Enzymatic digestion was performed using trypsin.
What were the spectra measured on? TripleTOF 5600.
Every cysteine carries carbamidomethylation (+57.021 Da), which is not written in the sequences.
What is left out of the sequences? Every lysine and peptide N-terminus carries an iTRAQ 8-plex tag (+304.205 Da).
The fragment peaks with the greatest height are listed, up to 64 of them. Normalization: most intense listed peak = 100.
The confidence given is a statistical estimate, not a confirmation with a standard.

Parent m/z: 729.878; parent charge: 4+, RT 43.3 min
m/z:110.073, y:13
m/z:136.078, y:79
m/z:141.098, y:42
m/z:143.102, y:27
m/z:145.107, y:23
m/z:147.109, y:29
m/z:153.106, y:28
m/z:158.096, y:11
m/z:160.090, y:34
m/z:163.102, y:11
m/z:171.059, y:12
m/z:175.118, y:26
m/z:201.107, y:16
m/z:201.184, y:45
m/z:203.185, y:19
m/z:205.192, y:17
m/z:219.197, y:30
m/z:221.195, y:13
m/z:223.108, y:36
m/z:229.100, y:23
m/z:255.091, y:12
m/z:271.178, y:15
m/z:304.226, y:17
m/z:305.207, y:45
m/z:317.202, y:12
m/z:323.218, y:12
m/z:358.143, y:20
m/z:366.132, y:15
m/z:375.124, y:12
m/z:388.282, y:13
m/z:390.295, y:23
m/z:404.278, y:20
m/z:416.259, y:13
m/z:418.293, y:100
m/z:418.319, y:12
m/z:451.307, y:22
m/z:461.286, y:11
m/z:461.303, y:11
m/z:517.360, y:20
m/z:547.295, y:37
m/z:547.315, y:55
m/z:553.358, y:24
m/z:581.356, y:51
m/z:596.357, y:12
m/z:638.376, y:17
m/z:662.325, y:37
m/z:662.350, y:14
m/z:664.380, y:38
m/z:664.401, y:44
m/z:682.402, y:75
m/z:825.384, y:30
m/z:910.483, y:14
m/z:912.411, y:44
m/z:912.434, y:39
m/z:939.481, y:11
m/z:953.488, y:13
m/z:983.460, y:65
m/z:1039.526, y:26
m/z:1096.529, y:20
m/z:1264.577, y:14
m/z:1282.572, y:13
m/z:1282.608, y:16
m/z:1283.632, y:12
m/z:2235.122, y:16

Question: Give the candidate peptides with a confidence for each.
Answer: IYTPMEYKGELASYDMQLR
Reliability: 99%

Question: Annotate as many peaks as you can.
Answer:
imm(Y): 136.078
y1+: 175.118
internal-PM: 229.100
y2-NH3+: 271.178
tag ion: 305.207
internal-PME: 358.143
a1+: 390.295
y3+: 416.259
b1+: 418.293
y4+: 547.295
a2+: 553.358
b2+: 581.356
y5+: 662.325
b3-H2O+: 664.401
b3+: 682.402
y6+: 825.384
b5+: 910.483
y7+: 912.434
y13++: 939.481
y8+: 983.460
b6+: 1039.526
y9+: 1096.529
y11-H2O+: 1264.577
y11+: 1282.608
y16+: 2235.122